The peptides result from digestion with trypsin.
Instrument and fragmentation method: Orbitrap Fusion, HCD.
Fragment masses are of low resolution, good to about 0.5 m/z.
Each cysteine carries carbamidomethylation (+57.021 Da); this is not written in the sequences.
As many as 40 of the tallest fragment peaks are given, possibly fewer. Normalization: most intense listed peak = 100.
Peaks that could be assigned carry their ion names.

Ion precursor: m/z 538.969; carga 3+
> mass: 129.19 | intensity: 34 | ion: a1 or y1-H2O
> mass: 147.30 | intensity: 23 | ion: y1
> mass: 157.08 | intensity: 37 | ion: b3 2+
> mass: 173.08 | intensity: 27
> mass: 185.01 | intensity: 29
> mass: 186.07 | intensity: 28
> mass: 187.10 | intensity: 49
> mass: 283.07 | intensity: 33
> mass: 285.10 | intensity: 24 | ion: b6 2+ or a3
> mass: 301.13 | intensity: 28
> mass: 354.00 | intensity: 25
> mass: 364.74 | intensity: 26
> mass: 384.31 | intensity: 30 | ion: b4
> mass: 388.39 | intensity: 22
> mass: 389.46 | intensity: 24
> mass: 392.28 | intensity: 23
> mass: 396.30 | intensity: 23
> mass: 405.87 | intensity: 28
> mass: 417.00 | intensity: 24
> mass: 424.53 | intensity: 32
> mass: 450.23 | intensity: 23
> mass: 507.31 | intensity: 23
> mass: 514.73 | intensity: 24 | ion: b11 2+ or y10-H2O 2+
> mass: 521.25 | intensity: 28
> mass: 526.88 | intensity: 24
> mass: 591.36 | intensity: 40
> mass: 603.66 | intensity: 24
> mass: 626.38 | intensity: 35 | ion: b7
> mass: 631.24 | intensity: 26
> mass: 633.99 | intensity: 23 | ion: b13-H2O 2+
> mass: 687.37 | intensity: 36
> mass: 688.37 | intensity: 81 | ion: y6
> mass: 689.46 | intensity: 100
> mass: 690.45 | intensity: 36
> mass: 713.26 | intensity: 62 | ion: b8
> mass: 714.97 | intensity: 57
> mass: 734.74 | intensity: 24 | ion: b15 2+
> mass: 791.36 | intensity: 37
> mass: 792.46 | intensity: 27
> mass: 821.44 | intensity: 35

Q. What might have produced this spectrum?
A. RGVAQGGSTLTQQLAK
Conf.: very high, 99%

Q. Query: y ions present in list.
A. y1 and y6.